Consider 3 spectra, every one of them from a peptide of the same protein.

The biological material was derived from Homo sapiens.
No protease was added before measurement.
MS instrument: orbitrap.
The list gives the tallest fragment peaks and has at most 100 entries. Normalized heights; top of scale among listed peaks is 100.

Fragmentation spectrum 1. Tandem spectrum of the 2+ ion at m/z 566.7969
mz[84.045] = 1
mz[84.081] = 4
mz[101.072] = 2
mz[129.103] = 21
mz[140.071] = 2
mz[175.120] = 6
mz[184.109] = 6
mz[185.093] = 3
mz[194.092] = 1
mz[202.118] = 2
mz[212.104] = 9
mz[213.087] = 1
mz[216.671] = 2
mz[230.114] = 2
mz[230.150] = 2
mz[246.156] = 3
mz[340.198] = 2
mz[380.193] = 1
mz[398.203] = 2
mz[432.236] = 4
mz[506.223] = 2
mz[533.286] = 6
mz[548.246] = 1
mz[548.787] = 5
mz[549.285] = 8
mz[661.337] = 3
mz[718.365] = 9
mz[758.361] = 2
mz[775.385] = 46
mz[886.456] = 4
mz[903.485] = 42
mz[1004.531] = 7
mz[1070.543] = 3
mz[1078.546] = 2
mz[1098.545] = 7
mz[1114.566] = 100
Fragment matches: Imm-Q-NH3 84.045, Imm-K-NH3 84.081, a1 101.072, y1 175.120, a2 202.118, b2-H2O 212.104, b2-NH3 213.087, b2 230.114, int. TK 230.150, y2 246.156, b3-H2O 340.198, b4-NH3 398.203, y3 432.236, y4 533.286, y5 661.337, y6 718.365, y7-NH3 758.361, y7 775.385, y8-NH3 886.456, y8 903.485, y9 1004.531
Putative IDs:
- QTKGGQTWAR 99%

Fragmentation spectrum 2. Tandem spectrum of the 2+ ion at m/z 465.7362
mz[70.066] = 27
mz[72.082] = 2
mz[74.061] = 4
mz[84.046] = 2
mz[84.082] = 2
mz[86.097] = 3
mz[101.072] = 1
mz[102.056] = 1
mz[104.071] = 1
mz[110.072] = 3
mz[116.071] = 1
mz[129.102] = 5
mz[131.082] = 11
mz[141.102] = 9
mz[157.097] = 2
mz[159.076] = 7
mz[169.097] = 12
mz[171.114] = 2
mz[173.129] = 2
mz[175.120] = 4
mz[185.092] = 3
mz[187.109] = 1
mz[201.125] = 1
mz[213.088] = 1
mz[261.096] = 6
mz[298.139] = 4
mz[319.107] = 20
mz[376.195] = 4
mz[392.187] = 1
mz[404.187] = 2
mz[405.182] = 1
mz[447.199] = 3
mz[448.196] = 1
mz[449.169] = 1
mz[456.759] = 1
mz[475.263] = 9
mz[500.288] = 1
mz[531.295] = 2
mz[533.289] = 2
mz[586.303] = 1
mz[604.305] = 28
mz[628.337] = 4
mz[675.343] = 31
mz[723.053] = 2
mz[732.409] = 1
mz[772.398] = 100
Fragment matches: Imm-P 70.066, Imm-V 72.082, Imm-E-H2O 84.046, Imm-E 102.056, a2 131.082, int. AP-CO 141.102, b2 159.076, int. AP 169.097, y1 175.120, int. PAE 298.139, y3 376.195, y4 475.263, y5 604.305, y6 675.343, y7 772.398
Putative IDs:
- SAPAEVNSR 99%

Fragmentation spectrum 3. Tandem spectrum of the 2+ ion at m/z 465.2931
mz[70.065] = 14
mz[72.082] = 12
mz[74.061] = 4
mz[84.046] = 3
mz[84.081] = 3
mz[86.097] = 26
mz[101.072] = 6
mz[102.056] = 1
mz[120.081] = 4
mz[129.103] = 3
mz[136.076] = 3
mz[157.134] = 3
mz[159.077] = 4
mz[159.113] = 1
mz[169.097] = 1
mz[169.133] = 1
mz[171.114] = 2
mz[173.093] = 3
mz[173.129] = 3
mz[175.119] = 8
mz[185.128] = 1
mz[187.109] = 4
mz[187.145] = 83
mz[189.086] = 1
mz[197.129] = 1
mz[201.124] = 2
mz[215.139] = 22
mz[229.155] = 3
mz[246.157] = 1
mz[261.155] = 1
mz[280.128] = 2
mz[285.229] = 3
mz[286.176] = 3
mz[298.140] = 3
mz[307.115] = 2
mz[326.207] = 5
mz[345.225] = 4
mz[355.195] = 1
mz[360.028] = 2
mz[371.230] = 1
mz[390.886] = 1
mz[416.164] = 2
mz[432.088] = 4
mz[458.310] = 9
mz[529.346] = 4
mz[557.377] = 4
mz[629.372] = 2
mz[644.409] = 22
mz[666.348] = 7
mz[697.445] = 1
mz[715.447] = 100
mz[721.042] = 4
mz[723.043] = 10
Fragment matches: Imm-V 72.082, a1 74.061, Imm-L/I 86.097, int. IA-CO 157.134, int. AS 159.077, int. SV-CO 159.113, int. SV-H2O 169.097, int. VA 171.114, y1 175.119, int. IA 185.128, int. SV 187.109, a2 187.145, b2-H2O 197.129, b2 215.139, y2 246.157, b3 286.176, y3 345.225, b4-H2O 355.195, int. IASV 371.230, y4 458.310, y5 557.377, y6 644.409, y7 715.447
Putative IDs:
- TIASVLVAR 99%

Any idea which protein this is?
Sodium/potassium/calcium exchanger 5 (SLC24A5, Q71RS6).

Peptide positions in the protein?
QTKGGQTWAR (2-11), TIASVLVAR (384-392), SAPAEVNSR (428-436).

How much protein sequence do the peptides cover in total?
28 of 500 residues (6%).